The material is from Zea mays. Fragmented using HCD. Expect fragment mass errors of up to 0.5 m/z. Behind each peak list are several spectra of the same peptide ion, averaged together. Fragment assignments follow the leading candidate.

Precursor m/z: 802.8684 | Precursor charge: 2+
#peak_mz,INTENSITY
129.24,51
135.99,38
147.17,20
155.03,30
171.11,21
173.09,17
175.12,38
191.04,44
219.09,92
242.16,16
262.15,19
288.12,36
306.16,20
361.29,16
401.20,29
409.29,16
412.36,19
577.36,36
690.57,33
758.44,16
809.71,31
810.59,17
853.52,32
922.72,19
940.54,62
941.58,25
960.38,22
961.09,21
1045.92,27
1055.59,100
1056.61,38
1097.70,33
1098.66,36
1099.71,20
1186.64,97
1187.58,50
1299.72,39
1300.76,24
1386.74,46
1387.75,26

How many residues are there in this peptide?
Its length is 14 residues.

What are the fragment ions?
175.12 (y1), 262.15 (y2), 361.29 (y3), 577.36 (y5), 690.57 (y6), 853.52 (y7), 940.54 (y8), 1055.59 (y9), 1186.64 (y10), 1299.72 (y11), 1386.74 (y12), 219.09 (b2), 306.16 (b3), 288.12 (b3-H2O), 401.20 (b4-H2O), 191.04 (a2), 135.99 (imm(Y)), 941.58 (y8 M+1), 1056.61 (y9 M+1), 1187.58 (y10 M+1), 1300.76 (y11 M+1), 1387.75 (y12 M+1)

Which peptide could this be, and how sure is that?
M(+15.99)ASLMDSYLSEVSR [very high, 99%]